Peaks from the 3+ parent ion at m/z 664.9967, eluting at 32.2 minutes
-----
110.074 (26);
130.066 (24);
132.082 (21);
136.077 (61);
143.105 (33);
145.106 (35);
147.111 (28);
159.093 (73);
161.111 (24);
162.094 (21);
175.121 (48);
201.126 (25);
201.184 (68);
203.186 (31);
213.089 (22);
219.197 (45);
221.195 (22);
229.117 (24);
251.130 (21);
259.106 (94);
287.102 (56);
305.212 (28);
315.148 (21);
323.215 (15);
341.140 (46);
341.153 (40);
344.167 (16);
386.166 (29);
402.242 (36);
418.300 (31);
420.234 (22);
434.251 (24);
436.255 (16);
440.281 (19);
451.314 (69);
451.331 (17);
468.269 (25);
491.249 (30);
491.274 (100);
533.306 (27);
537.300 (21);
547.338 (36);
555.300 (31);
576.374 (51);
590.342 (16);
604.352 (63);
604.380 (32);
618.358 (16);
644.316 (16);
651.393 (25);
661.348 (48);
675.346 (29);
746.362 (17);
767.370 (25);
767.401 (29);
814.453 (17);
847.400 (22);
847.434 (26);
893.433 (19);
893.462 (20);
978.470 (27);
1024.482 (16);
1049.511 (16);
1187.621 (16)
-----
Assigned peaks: 159.09 = imm(W) | 175.12 = y1 | 305.21 = cleaved tag | 402.24 = y3 | 434.25 = b1 | 491.27 = b2 | 576.37 = a3 | 604.35 = b3 | 644.32 = y5-NH3 | 661.35 = y5 | 847.43 = y6 | 978.47 = y7 | 1049.51 = y8
Candidates, best first:
1) [iTRAQ8plex]-EGIPQDAMWQMNLR: 0.99
Monoisotopic mass: 1991.9864 Da; Error: -9.1 ppm; Bond coverage: 9 of 13; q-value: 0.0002; Protein: C3H1-type domain-containing protein (Ahy_B04g073686, A0A444ZRD5); Protein positions: 12-25; Organism: Arachis hypogaea; Observed mass: 1991.968 Da; Order not fixed by the main ion series: P4-D6, Q10-M11, N12-L13

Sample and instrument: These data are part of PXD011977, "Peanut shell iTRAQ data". Organism(s): Arachis hypogaea. Proteins were subjected to digestion with trypsin. Instrument | TripleTOF 5600.